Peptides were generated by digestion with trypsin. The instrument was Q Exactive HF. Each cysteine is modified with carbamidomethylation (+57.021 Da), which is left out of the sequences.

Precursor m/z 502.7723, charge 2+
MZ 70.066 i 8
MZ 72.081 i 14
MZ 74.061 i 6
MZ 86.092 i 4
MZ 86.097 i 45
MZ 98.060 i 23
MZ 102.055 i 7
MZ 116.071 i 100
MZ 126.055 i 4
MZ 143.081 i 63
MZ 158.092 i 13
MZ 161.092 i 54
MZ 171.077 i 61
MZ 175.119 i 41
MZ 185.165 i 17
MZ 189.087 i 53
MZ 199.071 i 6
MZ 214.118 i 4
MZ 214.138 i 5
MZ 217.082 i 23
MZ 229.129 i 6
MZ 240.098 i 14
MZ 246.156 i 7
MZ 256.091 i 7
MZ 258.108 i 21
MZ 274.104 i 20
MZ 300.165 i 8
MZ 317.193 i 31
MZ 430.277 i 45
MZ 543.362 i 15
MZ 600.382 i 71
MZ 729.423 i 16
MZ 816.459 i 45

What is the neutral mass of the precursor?
In daltons, 1003.530, from (m/z − 1.00728) × 2.

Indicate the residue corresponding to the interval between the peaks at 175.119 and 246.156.
Spacing 71.037 -> alanine (A), residue mass 71.037.

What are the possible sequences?
STSEGLIAAR
Conf.: very high

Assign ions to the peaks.
  74.061 imm. T
  86.097 imm. L/I
  102.055 imm. E
  143.081 internal-AA
  158.092 y(1)-17
  161.092 a(2)
  171.077 b(2)-18
  175.119 y(1)
  189.087 b(2)
  199.071 internal-SE-18
  217.082 internal-SE
  229.129 y(2)-17
  246.156 y(2)
  256.091 internal-SEG-18
  258.108 b(3)-18
  274.104 internal-SEG
  300.165 y(3)-17
  317.193 y(3)
  430.277 y(4)
  543.362 y(5)
  600.382 y(6)
  729.423 y(7)
  816.459 y(8)

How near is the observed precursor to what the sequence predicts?
+0.2 ppm, based on a calculated m/z of 502.7722.

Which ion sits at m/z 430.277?
The peak at m/z 430.277 is the ion y(4), which here means the last 4 residues (IAAR), charge 1+.